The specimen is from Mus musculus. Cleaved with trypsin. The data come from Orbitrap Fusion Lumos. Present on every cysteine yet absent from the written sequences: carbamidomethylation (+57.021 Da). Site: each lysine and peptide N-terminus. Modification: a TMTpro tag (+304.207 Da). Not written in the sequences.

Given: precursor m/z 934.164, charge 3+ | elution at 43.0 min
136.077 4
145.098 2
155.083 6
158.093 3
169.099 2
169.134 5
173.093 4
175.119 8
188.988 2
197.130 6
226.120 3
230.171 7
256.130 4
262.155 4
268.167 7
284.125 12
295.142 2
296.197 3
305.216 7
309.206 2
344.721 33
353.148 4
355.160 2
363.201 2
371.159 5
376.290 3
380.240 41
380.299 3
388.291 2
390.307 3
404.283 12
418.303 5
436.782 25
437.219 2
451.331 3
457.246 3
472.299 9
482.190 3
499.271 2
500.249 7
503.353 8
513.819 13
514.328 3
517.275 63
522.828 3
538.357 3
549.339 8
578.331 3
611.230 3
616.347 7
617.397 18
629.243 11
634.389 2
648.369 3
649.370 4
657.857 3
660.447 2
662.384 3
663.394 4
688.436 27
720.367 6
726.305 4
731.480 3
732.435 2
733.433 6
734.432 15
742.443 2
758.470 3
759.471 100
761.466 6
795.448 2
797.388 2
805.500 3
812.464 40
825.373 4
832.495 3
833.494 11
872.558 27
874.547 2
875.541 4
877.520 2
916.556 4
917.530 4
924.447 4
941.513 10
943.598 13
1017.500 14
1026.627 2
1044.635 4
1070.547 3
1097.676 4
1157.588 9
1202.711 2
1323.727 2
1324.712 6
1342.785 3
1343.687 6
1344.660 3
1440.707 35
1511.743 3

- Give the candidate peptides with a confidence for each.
  * VVNAAIATASSAPGESEEPVVPSASR: 99%

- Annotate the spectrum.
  {"175.119": "y1", "262.155": "y2", "517.275": "y5", "616.347": "y6", "812.464": "y8", "941.513": "y9", "1070.547": "y10", "1157.588": "y11", "1440.707": "y14", "1511.743": "y15", "404.283": "b1", "503.353": "b2", "617.397": "b3", "688.436": "b4", "759.471": "b5", "872.558": "b6", "943.598": "b7", "1044.635": "b8", "1202.711": "b10", "158.093": "y1-17", "499.271": "y5-18", "500.249": "y5-17", "795.448": "y8-17", "742.443": "b5-17", "1026.627": "b8-18", "1097.676": "b9-18", "1342.785": "b12-18", "376.290": "a1", "731.480": "a5", "145.098": "AT-28 internal", "155.083": "PG internal", "169.099": "AP internal", "169.134": "PV-28 internal", "173.093": "AT internal", "197.130": "PV internal", "226.120": "APG internal", "256.130": "SAP internal", "284.125": "PGE internal", "296.197": "PVV internal", "355.160": "APGE internal", "371.159": "PGES internal", "629.243": "PGESEE internal", "305.216": "whole tag"}